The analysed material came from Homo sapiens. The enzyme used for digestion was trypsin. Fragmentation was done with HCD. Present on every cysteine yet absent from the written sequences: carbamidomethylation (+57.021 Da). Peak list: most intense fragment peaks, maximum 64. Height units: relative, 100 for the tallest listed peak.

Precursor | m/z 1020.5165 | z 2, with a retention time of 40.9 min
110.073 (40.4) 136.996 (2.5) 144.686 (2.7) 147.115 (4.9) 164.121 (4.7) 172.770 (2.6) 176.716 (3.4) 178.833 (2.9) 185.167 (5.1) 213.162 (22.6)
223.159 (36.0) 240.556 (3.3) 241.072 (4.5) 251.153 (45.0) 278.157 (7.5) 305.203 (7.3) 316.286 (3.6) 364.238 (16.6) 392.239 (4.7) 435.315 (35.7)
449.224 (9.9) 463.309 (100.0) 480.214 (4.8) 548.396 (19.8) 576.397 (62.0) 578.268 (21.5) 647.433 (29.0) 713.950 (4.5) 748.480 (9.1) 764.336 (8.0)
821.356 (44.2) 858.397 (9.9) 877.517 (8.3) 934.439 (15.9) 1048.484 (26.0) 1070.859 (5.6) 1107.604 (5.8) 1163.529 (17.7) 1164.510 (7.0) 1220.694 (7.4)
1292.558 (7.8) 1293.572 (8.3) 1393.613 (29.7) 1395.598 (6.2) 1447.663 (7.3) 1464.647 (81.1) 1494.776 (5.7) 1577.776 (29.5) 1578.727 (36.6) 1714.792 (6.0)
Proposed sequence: VLLHIATEDNIGGEEGNMK 99%
Formula: C86H142N24O31S | Precursor error: +9.4 ppm | Organism: Homo sapiens | Order not fixed by the main ion series: V1-L2, E8-D9, G13-E14, G16-N17
Assigned peaks: {"463.309": "b(4)", "1464.647": "y(14)", "576.397": "b(5)", "251.153": "internal LH", "821.356": "y(8)", "110.073": "immonium H", "223.159": "internal LH-28", "435.315": "a(4)", "1393.613": "y(13)", "647.433": "b(6)", "1048.484": "y(10)", "213.162": "b(2)", "578.268": "y(5)", "548.396": "a(5)", "364.238": "internal LLH", "934.439": "y(9)", "449.224": "y(4)", "748.480": "b(7)", "1293.572": "y(12) 13C", "764.336": "y(7)", "1292.558": "y(12)", "278.157": "y(2)", "1714.792": "y(16)", "185.167": "a(2)", "147.115": "y(1)"}